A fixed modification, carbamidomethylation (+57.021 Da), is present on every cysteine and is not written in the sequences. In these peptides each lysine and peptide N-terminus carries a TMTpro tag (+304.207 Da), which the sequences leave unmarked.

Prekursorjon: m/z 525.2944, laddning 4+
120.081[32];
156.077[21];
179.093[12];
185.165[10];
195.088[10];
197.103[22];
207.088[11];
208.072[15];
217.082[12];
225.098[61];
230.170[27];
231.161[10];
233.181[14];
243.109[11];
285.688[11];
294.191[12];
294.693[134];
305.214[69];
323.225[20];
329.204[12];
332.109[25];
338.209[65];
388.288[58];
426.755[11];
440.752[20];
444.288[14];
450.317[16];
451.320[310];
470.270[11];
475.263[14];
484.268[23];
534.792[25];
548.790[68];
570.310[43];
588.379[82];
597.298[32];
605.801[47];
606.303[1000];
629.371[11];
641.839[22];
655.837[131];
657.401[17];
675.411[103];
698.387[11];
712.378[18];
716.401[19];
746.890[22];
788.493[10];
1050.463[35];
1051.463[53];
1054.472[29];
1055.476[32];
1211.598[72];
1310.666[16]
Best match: RQGSFSEDVISHK
Conf.: secure, 99%
Formula: C79[13C]14H150N22[15N]4O28
Calculated monoisotopic mass: 2097.1464 Da
Mass error: +1.0 ppm
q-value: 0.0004
Source protein: Microtubule-actin cross-linking factor 1, isoforms 1/2/3/4 (Macf1, Q9QXZ0)
Ion assignments:
mz,ion
120.081,imm F
197.103,int(SH-CO)
207.088,int(SH-H2O)
217.082,int(SE)
225.098,int(SH)
231.161,b1^2
294.693,y2^2
305.214,intact tag
329.204,y3-H2O^2
332.109,int(SED)
338.209,y3^2
440.752,b5^2
444.288,y5^2
451.320,y1
475.263,b6-H2O^2
484.268,b6^2
548.790,b7^2
588.379,y2
597.298,b8-H2O^2
606.303,b8^2
629.371,b3-NH3
655.837,b9^2
657.401,y3-H2O
675.411,y3
712.378,b10^2
716.401,b4-NH3
746.890,b11-H2O^2
788.493,y4
1211.598,b8
1310.666,b9

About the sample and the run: The sample originates from Mus musculus. The digestion used trypsin. The instrument in this experiment was Q Exactive HF; ions were fragmented by HCD.